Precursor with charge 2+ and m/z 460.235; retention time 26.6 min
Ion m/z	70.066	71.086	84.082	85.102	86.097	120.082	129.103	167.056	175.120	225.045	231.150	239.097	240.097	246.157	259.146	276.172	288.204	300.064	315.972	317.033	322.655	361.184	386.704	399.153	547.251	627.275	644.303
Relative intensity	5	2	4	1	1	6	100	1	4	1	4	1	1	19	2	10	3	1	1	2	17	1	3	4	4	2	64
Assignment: FKPGEDAR
Confidence: 99%
Alternative assignments: nothing close
PTMs: none | Molecular formula: C40H62N12O13 | Calculated monoisotopic mass: 918.4559 Da | Share of listed intensity explained: 55% | Cleavages seen: 6 of 7 | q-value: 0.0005
Peaks accounted for: 175.120 [y1] | 246.157 [y2] | 361.184 [y3] | 547.251 [y5] | 644.303 [y6] | 322.655 [y6++] | 386.704 [y7++] | 276.172 [b2] | 627.275 [y6-NH3] | 259.146 [b2-NH3] | 399.153 [internal PGED] | 70.066 [immonium P] | 84.082 [immonium K-NH3] | 120.082 [immonium F]

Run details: Protease for the digest: trypsin. Spectrometer: Q Exactive.